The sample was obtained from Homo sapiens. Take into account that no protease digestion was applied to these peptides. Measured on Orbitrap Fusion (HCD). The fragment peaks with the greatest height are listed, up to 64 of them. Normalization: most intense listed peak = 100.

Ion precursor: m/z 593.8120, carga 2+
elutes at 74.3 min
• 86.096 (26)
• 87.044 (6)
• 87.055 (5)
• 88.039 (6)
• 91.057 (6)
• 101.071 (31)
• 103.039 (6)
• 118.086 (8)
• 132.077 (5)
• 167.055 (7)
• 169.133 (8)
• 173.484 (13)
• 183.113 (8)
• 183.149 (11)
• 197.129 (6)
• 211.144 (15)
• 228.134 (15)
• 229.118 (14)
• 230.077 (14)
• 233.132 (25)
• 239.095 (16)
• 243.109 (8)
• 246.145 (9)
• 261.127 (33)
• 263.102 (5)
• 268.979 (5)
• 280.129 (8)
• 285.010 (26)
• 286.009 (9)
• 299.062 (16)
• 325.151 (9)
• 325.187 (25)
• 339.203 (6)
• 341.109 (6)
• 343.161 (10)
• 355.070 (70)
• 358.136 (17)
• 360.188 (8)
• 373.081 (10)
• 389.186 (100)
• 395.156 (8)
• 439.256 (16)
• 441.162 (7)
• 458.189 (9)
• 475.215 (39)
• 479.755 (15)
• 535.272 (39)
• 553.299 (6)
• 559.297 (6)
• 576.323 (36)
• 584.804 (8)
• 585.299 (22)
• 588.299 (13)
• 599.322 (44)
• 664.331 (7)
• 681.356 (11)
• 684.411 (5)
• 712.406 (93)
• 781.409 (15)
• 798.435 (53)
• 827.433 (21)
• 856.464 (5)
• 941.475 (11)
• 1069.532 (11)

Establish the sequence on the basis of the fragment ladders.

From precursor m/z 593.8120 and charge 2+, the neutral mass comes to 1185.609 Da.

The y series is read from the C-terminus and starts from water plus a proton (19.018):
y1 118.086: +99.068 = V
y2 246.145: +128.059 = Q
y3 360.188: +114.043 = N
y4 475.215: +115.027 = D
y5 588.299: +113.084 = L/I
y7 798.435: +210.136 = a gap, perhaps L/I + P
End of the y ladder to MH+: 388.18 = a gap (residues unknown)

The b ladder begins at 1.007 (a proton) and is read from the N-terminus:
b2 261.127: +260.120 = a gap, perhaps L/I + M(+15.99), or P + Y
b3 389.186: +128.059 = Q
b5 599.322: +210.136 = a gap, perhaps L/I + P
b6 712.406: +113.084 = L/I
b7 827.433: +115.027 = D
b8 941.475: +114.042 = N
b9 1069.532: +128.057 = Q
Whole peptide (MH+, less water) minus the last b ion: 99.07 = V

Partial sequence: [260.120]Q[210.136]LDNQV. L is written for L/I.

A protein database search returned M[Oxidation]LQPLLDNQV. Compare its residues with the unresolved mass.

Gap 260.120 -> M[Oxidation]L (260.119)
Gap 210.136 -> PL (210.137)
Total: 1185.606 Da calculated, 1185.609 Da from the precursor.

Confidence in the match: near certain
Assigned peaks:
- immonium L/I, 86.096
- immonium N, 87.055
- immonium D, 88.039
- immonium Q, 101.071
- y(1), 118.086
- int PL-CO, 183.149
- b(2)-CH4SO, 197.129
- int PL, 211.144
- y(2)-H2O, 228.134
- y(2)-NH3, 229.118
- int DN, 230.077
- a(2), 233.132
- int NQ, 243.109
- y(2), 246.145
- b(2), 261.127
- b(3)-CH4SO, 325.187
- int LQP, 339.203
- y(3)-NH3, 343.161
- int DNQ, 358.136
- y(3), 360.188
- b(3), 389.186
- int PLLD, 439.256
- y(4)-NH3, 458.189
- y(4), 475.215
- int PLLDN, 553.299
- p-H2O++, 584.804
- p-NH3++, 585.299
- y(5), 588.299
- b(5), 599.322
- int PLLDNQ, 681.356
- a(6), 684.411
- b(6), 712.406
- y(7)-NH3, 781.409
- y(7), 798.435
- b(7), 827.433
- b(8), 941.475
- b(9), 1069.532